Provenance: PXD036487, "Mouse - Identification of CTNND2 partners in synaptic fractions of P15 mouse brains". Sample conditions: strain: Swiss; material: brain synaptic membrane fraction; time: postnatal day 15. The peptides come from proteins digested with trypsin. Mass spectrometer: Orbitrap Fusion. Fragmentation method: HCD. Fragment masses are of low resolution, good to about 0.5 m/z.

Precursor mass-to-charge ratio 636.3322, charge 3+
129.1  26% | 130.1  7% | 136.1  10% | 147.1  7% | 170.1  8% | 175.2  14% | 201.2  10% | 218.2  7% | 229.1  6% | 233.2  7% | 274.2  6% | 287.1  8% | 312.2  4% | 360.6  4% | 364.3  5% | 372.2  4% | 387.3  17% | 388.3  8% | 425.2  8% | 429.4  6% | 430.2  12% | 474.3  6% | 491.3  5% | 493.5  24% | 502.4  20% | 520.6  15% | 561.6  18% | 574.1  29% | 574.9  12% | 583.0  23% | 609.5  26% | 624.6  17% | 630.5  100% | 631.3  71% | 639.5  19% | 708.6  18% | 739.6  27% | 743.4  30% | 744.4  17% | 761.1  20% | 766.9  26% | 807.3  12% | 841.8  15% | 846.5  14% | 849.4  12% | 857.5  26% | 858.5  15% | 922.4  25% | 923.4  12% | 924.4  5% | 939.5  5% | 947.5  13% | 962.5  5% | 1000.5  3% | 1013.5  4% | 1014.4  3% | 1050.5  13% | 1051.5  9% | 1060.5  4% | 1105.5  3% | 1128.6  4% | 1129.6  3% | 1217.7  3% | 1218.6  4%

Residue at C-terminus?
Arginine, symbol R.

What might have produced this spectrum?
1. GSIDRMFDKNLQDLVR: 99%

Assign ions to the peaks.
y1	175.2
y2	274.2
y6^2	372.2
y3	387.3
y7^2	429.4
y8^2	493.5
y4	502.4
b10-H2O^2	574.1
b10^2	583.0
y10^2	624.6
b11^2	639.5
y6	743.4
y6 13C	744.4
b13^2	761.1
b7	807.3
y7	857.5
y7 13C	858.5
b8	922.4
b8 13C	923.4
b9	1050.5
b9 13C	1051.5